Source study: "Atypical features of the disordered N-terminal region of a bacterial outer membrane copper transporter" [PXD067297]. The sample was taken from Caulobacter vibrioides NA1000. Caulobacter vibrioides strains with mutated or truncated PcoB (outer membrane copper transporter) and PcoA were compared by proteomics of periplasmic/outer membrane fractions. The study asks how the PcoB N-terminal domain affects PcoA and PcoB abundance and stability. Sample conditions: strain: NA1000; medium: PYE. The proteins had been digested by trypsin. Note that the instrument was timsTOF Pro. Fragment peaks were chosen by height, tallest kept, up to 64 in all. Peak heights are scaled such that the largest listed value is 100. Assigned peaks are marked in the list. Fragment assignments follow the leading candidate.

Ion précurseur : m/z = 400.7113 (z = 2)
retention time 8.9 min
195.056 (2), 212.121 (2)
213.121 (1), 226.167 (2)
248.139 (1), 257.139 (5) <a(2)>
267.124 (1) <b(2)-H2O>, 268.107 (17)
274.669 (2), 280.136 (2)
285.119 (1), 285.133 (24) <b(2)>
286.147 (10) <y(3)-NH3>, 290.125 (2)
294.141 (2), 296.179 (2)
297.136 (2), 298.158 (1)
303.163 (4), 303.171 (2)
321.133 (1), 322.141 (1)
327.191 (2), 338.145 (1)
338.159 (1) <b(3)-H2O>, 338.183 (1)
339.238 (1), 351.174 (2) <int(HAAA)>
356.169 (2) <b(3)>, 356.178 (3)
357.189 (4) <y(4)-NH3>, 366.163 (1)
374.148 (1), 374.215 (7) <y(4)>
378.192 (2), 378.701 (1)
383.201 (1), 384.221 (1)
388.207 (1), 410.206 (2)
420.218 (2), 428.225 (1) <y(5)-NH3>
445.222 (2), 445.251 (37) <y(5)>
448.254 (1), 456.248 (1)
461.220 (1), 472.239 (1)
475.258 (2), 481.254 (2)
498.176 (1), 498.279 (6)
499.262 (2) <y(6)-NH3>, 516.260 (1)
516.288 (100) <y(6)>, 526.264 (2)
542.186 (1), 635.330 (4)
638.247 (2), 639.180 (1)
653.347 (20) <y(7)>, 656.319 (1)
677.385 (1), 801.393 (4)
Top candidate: FHAAAAGR (secure)
Chemical formula: C35H53N13O9
Monoisotopic mass: 799.4089 Da
Precursor error: -1.1 ppm
Backbone bonds with an ion: 4 of 7
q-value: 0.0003
Protein: Dihydroorotate dehydrogenase (quinone) (CCNA_00562, A0A0H3C744)
Location: 279-286
Order not fixed by the main ion series: A5-R8